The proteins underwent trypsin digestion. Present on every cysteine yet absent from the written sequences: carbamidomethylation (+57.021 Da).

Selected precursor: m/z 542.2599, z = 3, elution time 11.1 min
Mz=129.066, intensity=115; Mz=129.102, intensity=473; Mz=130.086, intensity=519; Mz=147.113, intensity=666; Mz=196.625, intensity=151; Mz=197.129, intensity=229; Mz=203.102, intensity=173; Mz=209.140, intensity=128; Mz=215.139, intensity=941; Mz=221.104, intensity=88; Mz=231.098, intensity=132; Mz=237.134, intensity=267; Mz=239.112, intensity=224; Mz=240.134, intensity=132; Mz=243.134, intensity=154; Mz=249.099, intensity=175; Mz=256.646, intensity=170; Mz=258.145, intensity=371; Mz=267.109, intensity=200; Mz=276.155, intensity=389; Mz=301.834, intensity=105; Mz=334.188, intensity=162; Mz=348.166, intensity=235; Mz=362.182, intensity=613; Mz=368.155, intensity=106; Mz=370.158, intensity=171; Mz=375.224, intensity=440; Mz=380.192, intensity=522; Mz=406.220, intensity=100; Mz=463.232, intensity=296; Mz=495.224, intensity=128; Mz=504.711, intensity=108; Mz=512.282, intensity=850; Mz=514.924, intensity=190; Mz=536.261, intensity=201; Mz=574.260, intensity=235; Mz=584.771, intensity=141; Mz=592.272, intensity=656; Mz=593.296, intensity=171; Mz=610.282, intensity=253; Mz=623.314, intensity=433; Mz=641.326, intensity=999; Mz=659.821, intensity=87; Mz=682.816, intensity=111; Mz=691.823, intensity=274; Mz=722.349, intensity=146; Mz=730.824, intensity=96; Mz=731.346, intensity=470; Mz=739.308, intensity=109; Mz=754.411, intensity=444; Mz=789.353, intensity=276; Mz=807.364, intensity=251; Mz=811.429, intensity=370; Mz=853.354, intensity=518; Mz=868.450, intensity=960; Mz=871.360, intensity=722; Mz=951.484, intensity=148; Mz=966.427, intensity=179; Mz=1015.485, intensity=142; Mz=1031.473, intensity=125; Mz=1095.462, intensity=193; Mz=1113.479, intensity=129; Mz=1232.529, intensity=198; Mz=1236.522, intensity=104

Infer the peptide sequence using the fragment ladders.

Precursor at m/z 542.2599 and 3+, hence neutral mass 1623.758 Da.

y ions: C-terminus first, starting mass water plus a proton (19.018):
y1 147.113: +128.095 = K
y2 276.155: +129.042 = E
y3 375.224: +99.069 = V
y4 512.282: +137.058 = H
y5 641.326: +129.044 = E
y6 754.411: +113.085 = L/I
y7 811.429: +57.018 = G
y8 868.450: +57.021 = G
y9 1015.485: +147.035 = M(+15.99)
MH+ minus the last y ion: 609.28 = a gap that this step does not resolve

Reading the b ions from the N-terminus, with a proton (1.007) as the start:
b2 243.134: +242.127 = tentatively E + L/I, or K + N, order unknown
b3 380.192: +137.058 = H
b5 610.282: +230.090 = tentatively E + T, or M + V, order unknown
b ion 871.360: +261.078 = tentatively C(+57.02) + T, or M(+15.99) + N, order unknown
b ion 1113.479: +242.119 = tentatively E + L/I, or K + N, or N + Q, order unknown

Combined: [242.127]H[230.090]M(+15.99)GGLEHVEK. These steps give only the mass of each gap. Each L may be isoleucine.

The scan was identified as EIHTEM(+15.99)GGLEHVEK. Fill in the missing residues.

EI accounts for the 242.127 gap (calc. 242.127).
TE accounts for the 230.090 gap (calc. 230.090).
Total: 1623.756 Da calculated, 1623.758 Da from the precursor.

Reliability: confident
Identified fragments:
m/z 641.326: y5
m/z 868.450: y8
m/z 215.139: a2
m/z 512.282: y4
m/z 871.360: b8
m/z 147.113: y1
m/z 592.272: b5-H2O
m/z 362.182: b3-H2O
m/z 380.192: b3
m/z 130.086: y1-NH3
m/z 853.354: b8-H2O
m/z 129.102: y1-H2O
m/z 754.411: y6
m/z 375.224: y3
m/z 623.314: y5-H2O
m/z 276.155: y2
m/z 258.145: y2-H2O
m/z 811.429: y7
m/z 463.232: b4-H2O
m/z 691.823: y12^2
m/z 237.134: int. HV
m/z 610.282: b5
m/z 807.364: b8-CH4SO
m/z 239.112: int. HT
m/z 536.261: precursor-H2O^3
m/z 267.109: int. EH
m/z 1232.529: b11-H2O
m/z 966.427: b9-H2O
m/z 249.099: int. EH-H2O
m/z 203.102: int. TE-CO
m/z 370.158: b6-H2O^2
m/z 256.646: y4^2
m/z 243.134: b2
m/z 951.484: y9-CH4SO
m/z 1015.485: y9
m/z 231.098: int. TE
m/z 1113.479: b10
m/z 209.140: int. HV-CO
m/z 682.816: y12-H2O^2
m/z 739.308: b6-H2O
m/z 368.155: int. HTE
m/z 406.220: y7^2
m/z 730.824: b13-H2O^2
m/z 221.104: int. HT-H2O
m/z 659.821: y12-CH4SO^2